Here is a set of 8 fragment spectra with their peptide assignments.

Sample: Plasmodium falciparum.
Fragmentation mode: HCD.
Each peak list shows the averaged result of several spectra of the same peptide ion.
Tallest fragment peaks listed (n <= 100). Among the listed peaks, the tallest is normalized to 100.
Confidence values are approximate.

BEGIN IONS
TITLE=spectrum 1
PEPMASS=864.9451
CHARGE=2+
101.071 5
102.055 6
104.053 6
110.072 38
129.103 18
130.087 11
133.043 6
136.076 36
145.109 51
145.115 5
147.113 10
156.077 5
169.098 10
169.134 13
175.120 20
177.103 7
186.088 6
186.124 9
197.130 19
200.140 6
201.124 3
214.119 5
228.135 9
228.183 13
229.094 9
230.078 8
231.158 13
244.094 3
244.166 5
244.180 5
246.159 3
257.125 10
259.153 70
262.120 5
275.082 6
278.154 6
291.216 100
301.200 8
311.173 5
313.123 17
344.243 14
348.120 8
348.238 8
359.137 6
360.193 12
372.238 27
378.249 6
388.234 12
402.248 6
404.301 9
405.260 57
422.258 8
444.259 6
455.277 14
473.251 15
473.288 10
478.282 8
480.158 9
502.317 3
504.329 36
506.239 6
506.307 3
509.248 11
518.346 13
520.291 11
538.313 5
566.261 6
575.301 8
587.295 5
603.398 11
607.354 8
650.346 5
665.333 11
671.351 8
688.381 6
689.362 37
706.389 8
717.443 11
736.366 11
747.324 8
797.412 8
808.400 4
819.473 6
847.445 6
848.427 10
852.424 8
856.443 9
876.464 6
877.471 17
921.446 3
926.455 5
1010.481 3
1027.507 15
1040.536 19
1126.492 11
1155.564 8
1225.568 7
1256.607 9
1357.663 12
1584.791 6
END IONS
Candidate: [iTRAQ4plex]-NITTDYC[Carbamidomethyl]NVVNK[iTRAQ4plex] (confidence 99%)
Explained intensity: 51%
Cleavages seen: 11 of 11
Fragment annotation: 291.216 [y1], 259.153 [b1], 405.260 [y2], 145.109 [whole tag], 689.362 [b5], 504.329 [y3], 136.076 [immonium Y], 372.238 [b2], 1040.536 [y7], 877.471 [y6], 455.277 [b3-H2O], 344.243 [a2], 231.158 [a1], 1357.663 [y10], 388.234 [y2-NH3], 1126.492 [b8], 717.443 [y5], 603.398 [y4], 473.288 [b3], 856.443 [prec-NH3++], 1256.607 [y9], 186.124 [int. NV-CO], 852.424 [b6], 1155.564 [y8], 671.351 [b5-H2O], 1225.568 [b9], 275.082 [int. C[Carbamidomethyl]N], 133.043 [immonium C(cam)], 214.119 [int. NV]

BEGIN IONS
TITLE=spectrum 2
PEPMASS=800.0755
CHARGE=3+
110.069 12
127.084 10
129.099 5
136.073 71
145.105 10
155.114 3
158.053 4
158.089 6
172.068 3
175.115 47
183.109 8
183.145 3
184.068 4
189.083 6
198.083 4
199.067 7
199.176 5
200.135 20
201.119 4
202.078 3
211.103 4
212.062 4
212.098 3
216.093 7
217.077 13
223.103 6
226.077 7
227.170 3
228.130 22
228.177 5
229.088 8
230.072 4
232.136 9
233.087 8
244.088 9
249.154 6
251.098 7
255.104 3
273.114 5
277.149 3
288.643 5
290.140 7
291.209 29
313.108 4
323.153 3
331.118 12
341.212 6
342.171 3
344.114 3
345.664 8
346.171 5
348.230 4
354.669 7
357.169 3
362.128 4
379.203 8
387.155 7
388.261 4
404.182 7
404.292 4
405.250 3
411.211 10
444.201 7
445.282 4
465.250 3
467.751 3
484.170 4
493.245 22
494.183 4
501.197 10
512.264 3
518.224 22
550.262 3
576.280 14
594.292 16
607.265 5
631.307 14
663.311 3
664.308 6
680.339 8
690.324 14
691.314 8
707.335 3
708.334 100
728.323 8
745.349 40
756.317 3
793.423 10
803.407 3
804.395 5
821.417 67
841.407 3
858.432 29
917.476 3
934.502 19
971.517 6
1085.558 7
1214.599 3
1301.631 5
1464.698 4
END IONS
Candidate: [iTRAQ4plex]-SFNTNIIYSENLININNDR (confidence 99%)
Explained intensity: 79%
Cleavages seen: 18 of 18
Fragment annotation: 708.334 [b5], 136.073 [immonium Y], 821.417 [b6], 175.115 [y1], 745.349 [y6], 858.432 [y7], 228.130 [int. NI], 518.224 [y4], 493.245 [b3], 200.135 [int. NI-CO], 934.502 [b7], 594.292 [b4], 576.280 [b4-H2O], 690.324 [b5-H2O], 631.307 [y5], 217.077 [int. SE], 331.118 [int. SEN], 145.105 [whole tag], 793.423 [a6], 501.197 [y4-NH3], 244.088 [int. EN], 232.136 [b1], 728.323 [y6-NH3], 691.314 [b5-NH3], 229.088 [int. NN], 379.203 [b2], 680.339 [a5], 226.077 [int. EN-H2O], 216.093 [int. NT], 404.182 [y3], 251.098 [y4-NH3++], 1085.558 [y9], 387.155 [y3-NH3], 444.201 [int. SENL], 290.140 [y2], 199.067 [int. SE-H2O], 189.083 [int. SE-CO], 341.212 [int. NII], 971.517 [y8], 249.154 [int. IY-CO], 158.089 [y1-NH3], 1301.631 [y11], 804.395 [b6-NH3], 273.114 [y2-NH3], 199.176 [int. II-CO], 1464.698 [y12], 230.072 [int. ND], 198.083 [int. NT-H2O], 494.183 [int. YSEN], 313.108 [int. SEN-H2O], 277.149 [int. IY], 344.114 [int. NND], 803.407 [b6-H2O], 357.169 [int. ENL], 227.170 [int. II], 841.407 [y7-NH3], 1214.599 [y10], 202.078 [int. ND-CO], 342.171 [int. NIN], 465.250 [a3], 917.476 [b7-NH3]

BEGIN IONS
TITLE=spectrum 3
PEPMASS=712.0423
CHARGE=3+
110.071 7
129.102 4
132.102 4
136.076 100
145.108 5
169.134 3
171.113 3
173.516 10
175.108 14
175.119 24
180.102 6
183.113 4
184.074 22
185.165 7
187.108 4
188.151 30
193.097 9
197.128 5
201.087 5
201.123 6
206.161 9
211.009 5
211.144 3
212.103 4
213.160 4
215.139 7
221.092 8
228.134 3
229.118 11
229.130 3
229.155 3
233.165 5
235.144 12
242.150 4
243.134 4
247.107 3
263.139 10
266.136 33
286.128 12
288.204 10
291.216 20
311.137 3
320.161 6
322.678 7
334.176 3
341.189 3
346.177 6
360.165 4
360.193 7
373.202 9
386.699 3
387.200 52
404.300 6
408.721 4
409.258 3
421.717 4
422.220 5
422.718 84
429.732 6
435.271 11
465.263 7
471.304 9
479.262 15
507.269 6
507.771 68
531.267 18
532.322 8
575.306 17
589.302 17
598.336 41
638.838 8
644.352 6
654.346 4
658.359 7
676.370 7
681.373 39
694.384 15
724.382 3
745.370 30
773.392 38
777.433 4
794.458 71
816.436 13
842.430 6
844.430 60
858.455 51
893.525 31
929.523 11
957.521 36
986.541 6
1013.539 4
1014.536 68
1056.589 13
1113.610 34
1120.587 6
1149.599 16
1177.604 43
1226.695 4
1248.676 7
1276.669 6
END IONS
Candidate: [iTRAQ4plex]-RDDIEALGYVLM[Oxidation]YFLR (confidence 99%)
Explained intensity: 78%
Cleavages seen: 13 of 15
Species: Plasmodium falciparum
Fragment annotation: 136.076 [immonium Y], 422.718 [b6++], 794.458 [y6-CH4SO], 1014.536 [b8], 507.771 [b8++], 844.430 [b6], 387.200 [b5++], 858.455 [y6], 1177.604 [b9], 598.336 [y4], 681.373 [y11++], 773.392 [b5], 957.521 [b7], 1113.610 [y9-CH4SO], 266.136 [b3++], 893.525 [y7-CH4SO], 745.370 [y5], 175.119 [y1], 531.267 [b3], 589.302 [b9++], 1149.599 [a9], 479.262 [b7++], 816.436 [a6], 1056.589 [y8-CH4SO], 235.144 [int. YV-CO], 435.271 [y3], 229.118 [int. DI], 929.523 [a7], 263.139 [int. YV], 288.204 [y2], 193.097 [int. GY-CO], 638.838 [b10++], 221.092 [int. GY], 322.678 [b4++], 1248.676 [a10], 360.193 [int. VLM[Oxidation]], 185.165 [int. VL-CO], 215.139 [int. IE-CO], 320.161 [int. GYV], 429.732 [y6++], 986.541 [a8], 644.352 [b4], 201.123 [int. DI-CO], 1276.669 [b10], 1120.587 [y8], 145.108 [whole tag], 201.087 [int. EA], 242.150 [int. ALG], 213.160 [int. VL], 243.134 [int. IE], 1226.695 [y10-CH4SO], 171.113 [int. LG], 334.176 [int. LGY], 311.137 [int. YF]

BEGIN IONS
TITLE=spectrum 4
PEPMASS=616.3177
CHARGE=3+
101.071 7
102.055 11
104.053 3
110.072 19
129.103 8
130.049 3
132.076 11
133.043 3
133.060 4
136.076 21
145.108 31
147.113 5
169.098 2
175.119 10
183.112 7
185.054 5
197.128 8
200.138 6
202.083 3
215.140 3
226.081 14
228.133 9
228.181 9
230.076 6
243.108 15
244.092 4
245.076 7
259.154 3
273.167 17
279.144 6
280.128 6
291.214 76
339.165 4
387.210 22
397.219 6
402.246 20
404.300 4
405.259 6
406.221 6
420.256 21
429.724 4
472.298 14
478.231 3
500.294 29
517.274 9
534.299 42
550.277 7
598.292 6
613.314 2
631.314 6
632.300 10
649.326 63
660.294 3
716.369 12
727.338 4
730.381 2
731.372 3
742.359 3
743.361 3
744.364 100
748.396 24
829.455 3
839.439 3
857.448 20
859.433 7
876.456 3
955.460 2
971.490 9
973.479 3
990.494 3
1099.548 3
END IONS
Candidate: [iTRAQ4plex]-QNLDEINQVDNEK[iTRAQ4plex] (confidence 99%)
Explained intensity: 78%
Cleavages seen: 11 of 12
Fragment annotation: 744.364 [b5], 291.214 [y1], 649.326 [y4], 534.299 [y3], 145.108 [whole tag], 500.294 [b3], 748.396 [y5], 387.210 [b2], 420.256 [y2], 857.448 [b6], 402.246 [y2-H2O], 273.167 [b1], 243.108 [int. NQ], 226.081 [int. NE-H2O], 472.298 [a3], 716.369 [a5], 102.055 [immonium E], 632.300 [y4-NH3], 971.490 [b7], 228.133 [int. NL], 517.274 [y3-NH3], 101.071 [immonium Q], 245.076 [int. DE], 859.433 [y6-NH3], 598.292 [b4-NH3], 230.076 [int. DN], 200.138 [int. NL-CO], 631.314 [y4-H2O], 727.338 [b5-NH3], 244.092 [int. NE], 429.724 [y6-H2O++], 876.456 [y6], 990.494 [y7], 829.455 [a6], 202.083 [int. DN-CO], 1099.548 [b8], 731.372 [y5-NH3], 839.439 [b6-H2O], 730.381 [y5-H2O]

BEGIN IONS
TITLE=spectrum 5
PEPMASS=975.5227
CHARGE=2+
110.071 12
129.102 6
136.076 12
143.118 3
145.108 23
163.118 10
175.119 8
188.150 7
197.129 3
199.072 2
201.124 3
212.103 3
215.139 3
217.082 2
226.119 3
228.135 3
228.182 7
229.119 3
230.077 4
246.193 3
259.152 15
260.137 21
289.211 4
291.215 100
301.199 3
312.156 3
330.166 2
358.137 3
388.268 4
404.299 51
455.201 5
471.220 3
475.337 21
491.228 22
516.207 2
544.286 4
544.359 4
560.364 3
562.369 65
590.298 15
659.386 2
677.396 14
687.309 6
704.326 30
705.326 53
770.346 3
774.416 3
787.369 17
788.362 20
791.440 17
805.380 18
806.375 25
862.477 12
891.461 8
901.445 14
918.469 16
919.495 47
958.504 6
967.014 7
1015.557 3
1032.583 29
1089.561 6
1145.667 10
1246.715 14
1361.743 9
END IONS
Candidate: [iTRAQ4plex]-NGSSVDTLLGANDSALK[iTRAQ4plex] (confidence 99%)
Explained intensity: 65%
Cleavages seen: 13 of 16
Species: Plasmodium falciparum
Fragment annotation: 291.215 [y1], 562.369 [y4], 404.299 [y2], 919.495 [y8], 1032.583 [y9], 145.108 [whole tag], 475.337 [y3], 788.362 [b7-NH3], 805.380 [b7], 791.440 [y6], 787.369 [b7-H2O], 918.469 [b8], 259.152 [b1], 901.445 [b8-NH3], 1246.715 [y11], 677.396 [y5], 862.477 [y7], 1145.667 [y10], 1361.743 [y12], 967.014 [prec-NH3++], 687.309 [b6-NH3], 544.359 [y4-H2O], 230.077 [int. ND], 358.137 [int. GAND], 1015.557 [y9-NH3], 312.156 [int. DTL-H2O], 197.129 [int. TL-H2O], 215.139 [int. TL], 217.082 [int. DT], 330.166 [int. DTL], 199.072 [int. DT-H2O], 659.386 [y5-H2O]

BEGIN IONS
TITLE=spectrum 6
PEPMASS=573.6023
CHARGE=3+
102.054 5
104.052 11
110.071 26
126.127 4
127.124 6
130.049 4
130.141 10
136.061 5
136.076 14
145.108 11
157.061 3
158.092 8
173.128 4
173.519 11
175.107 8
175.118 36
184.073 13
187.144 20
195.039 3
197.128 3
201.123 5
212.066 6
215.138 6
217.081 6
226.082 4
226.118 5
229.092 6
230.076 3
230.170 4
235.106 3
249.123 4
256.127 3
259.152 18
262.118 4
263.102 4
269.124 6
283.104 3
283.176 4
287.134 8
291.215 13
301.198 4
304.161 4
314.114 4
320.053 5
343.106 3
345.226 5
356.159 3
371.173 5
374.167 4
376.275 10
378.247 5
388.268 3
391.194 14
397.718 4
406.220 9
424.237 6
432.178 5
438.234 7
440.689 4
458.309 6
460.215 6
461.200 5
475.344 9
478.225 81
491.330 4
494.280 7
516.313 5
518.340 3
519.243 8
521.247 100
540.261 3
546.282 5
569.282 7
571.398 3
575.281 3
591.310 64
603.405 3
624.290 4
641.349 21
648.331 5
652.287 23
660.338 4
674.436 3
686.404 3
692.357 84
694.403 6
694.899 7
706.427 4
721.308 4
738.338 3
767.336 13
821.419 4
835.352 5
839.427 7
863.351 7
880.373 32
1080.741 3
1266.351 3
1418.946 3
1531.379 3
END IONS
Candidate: [iTRAQ4plex]-NFDMNNFTISSER (confidence 99%)
Explained intensity: 61%
Cleavages seen: 11 of 12
Fragment annotation: 521.247 [b3], 692.357 [y6], 478.225 [y4], 591.310 [y5], 175.118 [y1], 880.373 [b6], 652.287 [b4], 187.144 [int. TI-CO], 259.152 [b1], 391.194 [y3], 145.108 [whole tag], 104.052 [immonium M], 406.220 [b2], 158.092 [y1-NH3], 287.134 [y2-NH3], 839.427 [y7], 863.351 [b6-NH3], 217.081 [int. SE], 229.092 [int. NN], 460.215 [y4-H2O], 215.138 [int. TI], 102.054 [immonium E], 201.123 [int. IS], 461.200 [y4-NH3], 374.167 [y3-NH3], 624.290 [a4], 304.161 [y2], 249.123 [int. FT], 263.102 [int. FD], 262.118 [int. NF], 821.419 [y7-H2O], 173.128 [int. IS-CO], 235.106 [int. FD-CO], 197.128 [int. TI-H2O]

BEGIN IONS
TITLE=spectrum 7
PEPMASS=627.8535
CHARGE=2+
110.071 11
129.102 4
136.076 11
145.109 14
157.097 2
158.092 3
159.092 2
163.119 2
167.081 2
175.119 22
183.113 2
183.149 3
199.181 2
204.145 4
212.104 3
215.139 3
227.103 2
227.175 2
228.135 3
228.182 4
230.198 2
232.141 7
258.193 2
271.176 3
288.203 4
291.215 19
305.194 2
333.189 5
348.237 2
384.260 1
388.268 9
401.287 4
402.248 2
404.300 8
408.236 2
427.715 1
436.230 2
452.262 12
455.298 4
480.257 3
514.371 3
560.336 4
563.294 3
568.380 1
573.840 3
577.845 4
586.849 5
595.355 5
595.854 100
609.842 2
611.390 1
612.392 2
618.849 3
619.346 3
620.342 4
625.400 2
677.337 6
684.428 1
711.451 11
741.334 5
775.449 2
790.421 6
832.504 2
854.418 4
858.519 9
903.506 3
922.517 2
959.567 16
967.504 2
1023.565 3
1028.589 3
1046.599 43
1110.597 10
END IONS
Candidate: [iTRAQ4plex]-STFM[Oxidation]NLLLR (confidence 99%)
Explained intensity: 57%
Cleavages seen: 7 of 8
Species: Plasmodium falciparum
Fragment annotation: 595.854 [prec-CH4SO++], 175.119 [y1], 959.567 [y8-CH4SO], 145.109 [whole tag], 452.262 [a3], 711.451 [y6-CH4SO], 858.519 [y7-CH4SO], 232.141 [b1], 677.337 [b5-CH4SO], 790.421 [b6-CH4SO], 741.334 [b5], 333.189 [b2], 288.203 [y2], 854.418 [b6], 204.145 [a1], 401.287 [y3], 271.176 [y2-NH3], 158.092 [y1-NH3], 480.257 [b3], 1023.565 [y8], 619.346 [prec-H2O++ isotope], 563.294 [b4-CH4SO], 903.506 [b7-CH4SO], 618.849 [prec-H2O++], 514.371 [y4], 775.449 [y6], 922.517 [y7], 967.504 [b7], 305.194 [a2], 384.260 [y3-NH3], 611.390 [y5-NH3]

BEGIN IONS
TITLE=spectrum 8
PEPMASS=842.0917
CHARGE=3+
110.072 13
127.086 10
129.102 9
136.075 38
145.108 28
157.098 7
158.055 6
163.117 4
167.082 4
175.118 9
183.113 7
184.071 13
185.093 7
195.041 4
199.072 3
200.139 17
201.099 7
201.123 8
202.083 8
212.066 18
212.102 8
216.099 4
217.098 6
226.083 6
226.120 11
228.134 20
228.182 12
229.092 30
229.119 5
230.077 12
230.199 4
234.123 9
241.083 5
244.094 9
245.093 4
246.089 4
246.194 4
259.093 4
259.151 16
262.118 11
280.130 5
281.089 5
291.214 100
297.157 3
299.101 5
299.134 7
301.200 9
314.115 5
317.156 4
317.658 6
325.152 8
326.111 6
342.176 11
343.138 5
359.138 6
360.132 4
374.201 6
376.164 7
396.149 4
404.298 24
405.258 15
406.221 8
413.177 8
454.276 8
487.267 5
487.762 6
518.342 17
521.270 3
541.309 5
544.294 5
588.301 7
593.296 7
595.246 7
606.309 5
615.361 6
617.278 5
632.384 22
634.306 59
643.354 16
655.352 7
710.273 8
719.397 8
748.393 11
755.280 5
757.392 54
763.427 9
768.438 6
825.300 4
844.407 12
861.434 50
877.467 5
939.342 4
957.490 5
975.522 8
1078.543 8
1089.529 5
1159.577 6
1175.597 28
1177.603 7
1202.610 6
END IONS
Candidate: [iTRAQ4plex]-NFNNLNINNFPSNNMNNIK[iTRAQ4plex] (confidence 99%)
Explained intensity: 41%
Cleavages seen: 13 of 18
Fragment annotation: 291.214 [y1], 634.306 [b4], 861.434 [b6], 1175.597 [y9], 145.108 [whole tag], 404.298 [y2], 632.384 [y4], 518.342 [y3], 259.151 [b1], 844.407 [b6-NH3], 342.176 [int. NNL], 763.427 [y5], 406.221 [b2], 413.177 [int. PSNN], 1078.543 [y8], 376.164 [int. FNN], 588.301 [y9++], 299.134 [int. PSN], 615.361 [y4-NH3], 1202.610 [b9], 617.278 [b4-NH3], 957.490 [b7-NH3], 606.309 [a4], 877.467 [y6], 360.132 [int. NNM]